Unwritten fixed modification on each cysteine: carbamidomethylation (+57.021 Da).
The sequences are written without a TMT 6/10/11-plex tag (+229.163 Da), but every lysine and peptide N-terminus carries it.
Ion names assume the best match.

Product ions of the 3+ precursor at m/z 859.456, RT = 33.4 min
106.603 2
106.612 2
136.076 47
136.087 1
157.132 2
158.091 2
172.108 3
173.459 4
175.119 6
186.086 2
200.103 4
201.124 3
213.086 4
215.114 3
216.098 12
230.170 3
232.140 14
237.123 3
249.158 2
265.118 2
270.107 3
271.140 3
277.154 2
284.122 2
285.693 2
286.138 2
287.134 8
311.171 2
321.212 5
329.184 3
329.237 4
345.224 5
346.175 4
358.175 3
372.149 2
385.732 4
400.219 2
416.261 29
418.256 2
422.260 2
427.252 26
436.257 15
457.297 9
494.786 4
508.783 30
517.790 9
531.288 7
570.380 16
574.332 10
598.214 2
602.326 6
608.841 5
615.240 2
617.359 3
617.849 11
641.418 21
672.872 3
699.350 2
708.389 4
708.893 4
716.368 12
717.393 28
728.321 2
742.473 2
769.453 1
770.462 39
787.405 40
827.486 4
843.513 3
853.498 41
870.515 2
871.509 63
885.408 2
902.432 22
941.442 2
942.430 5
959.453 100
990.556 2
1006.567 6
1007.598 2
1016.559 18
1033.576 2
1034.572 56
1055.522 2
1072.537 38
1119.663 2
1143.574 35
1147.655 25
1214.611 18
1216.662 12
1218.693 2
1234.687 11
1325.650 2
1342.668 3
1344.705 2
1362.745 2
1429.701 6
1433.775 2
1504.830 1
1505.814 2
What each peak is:
175.119 y1
232.140 y2
345.224 y3
416.261 y4
531.288 y5
602.326 y6
716.368 y7
787.405 y8
902.432 y9
959.453 y10
1072.537 y11
1143.574 y12
1214.611 y13
1342.668 y14
1429.701 y15
329.237 b1
457.297 b2
570.380 b3
641.418 b4
770.462 b5
871.509 b6
1034.572 b7
1147.655 b8
1234.687 b9
1362.745 b10
1433.775 b11
1504.830 b12
158.091 y1-NH3
215.114 y2-NH3
885.408 y9-NH3
941.442 y10-H2O
942.430 y10-NH3
1325.650 y14-NH3
853.498 b6-H2O
1016.559 b7-H2O
843.513 a6
1119.663 a8
172.108 QA-CO internal
186.086 AN internal
200.103 QA internal
201.124 LS internal
216.098 SQ internal
237.123 TY-CO internal
249.158 YL-CO internal
265.118 TY internal
271.140 QAA internal
277.154 YL internal
286.138 LGD internal
287.134 SQA internal
311.171 LSQ-H2O internal
329.184 LSQ internal
372.149 DANA internal
400.219 LSQA internal
136.076 imm(Y)
230.170 cleaved tag
Best candidate: VQLAETYLSQAALGDANADAIGR
Probability correct: 99%
Lower-ranked matches: none found
PTMs: only the fixed ones
Monoisotopic mass: 2575.3445 Da
Bond coverage: 22 of 22
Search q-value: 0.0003
Order taken from the database: none

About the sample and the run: Taxon: Arabidopsis thaliana. Proteolysis: trypsin. MS instrument: Q Exactive | fragmentation: HCD.